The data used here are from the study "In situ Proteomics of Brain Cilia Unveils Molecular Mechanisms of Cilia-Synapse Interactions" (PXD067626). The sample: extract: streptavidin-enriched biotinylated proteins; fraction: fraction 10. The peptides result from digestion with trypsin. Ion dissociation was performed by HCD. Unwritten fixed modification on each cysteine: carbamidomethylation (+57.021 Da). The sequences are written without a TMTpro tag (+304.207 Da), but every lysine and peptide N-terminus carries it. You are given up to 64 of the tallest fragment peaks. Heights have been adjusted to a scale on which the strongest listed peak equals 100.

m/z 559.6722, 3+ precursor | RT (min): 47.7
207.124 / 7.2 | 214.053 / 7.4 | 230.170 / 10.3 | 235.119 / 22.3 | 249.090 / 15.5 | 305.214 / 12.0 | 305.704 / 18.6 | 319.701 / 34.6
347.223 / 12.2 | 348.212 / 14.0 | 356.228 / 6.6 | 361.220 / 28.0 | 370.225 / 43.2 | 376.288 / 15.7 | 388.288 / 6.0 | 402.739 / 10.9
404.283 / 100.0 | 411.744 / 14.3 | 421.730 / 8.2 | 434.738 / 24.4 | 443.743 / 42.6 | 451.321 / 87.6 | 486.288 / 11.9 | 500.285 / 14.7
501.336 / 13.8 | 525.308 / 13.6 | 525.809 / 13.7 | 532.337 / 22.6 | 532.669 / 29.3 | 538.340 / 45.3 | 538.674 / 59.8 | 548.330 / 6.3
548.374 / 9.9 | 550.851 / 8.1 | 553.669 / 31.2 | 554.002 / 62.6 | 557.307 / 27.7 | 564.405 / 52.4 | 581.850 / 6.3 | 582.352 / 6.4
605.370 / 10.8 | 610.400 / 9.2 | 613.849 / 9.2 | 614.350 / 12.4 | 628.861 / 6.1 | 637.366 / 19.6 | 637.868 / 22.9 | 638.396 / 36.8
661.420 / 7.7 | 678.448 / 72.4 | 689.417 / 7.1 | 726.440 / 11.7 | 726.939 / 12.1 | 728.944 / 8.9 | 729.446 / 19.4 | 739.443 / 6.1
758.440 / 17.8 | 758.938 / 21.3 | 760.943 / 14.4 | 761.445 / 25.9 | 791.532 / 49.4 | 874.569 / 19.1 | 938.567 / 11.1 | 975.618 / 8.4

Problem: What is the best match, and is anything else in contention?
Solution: VPHTM[Oxidation]LNLK
Match confidence: very high
Could also be: none found

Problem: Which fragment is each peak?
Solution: {"451.321": "y1", "564.405": "y2", "678.448": "y3", "791.532": "y4", "938.567": "y5", "637.366": "y8(2+)", "404.283": "b1", "501.336": "b2", "638.396": "b3", "319.701": "b3(2+)", "739.443": "b4", "370.225": "b4(2+)", "443.743": "b5(2+)", "500.285": "b6(2+)", "557.307": "b7(2+)", "613.849": "b8(2+)", "661.420": "y3-NH3", "874.569": "y5-CH4SO", "975.618": "y6-CH4SO", "605.370": "y8-CH4SO(2+)", "361.220": "b4-H2O(2+)", "434.738": "b5-H2O(2+)", "376.288": "a1", "610.400": "a3", "538.340": "p-CH4SO(3+)", "553.669": "p-H2O(3+)", "554.002": "p-NH3(3+)", "207.124": "int(PH-CO)", "235.119": "int(PH)", "249.090": "int(TM[Oxidation])", "305.214": "tag ion", "538.674": "p-CH4SO(3+) iso1", "614.350": "b8(2+) iso1", "637.868": "y8(2+) iso1"}

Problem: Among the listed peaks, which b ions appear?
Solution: b1, b2, b3, b4, b5, b6, b7 and b8.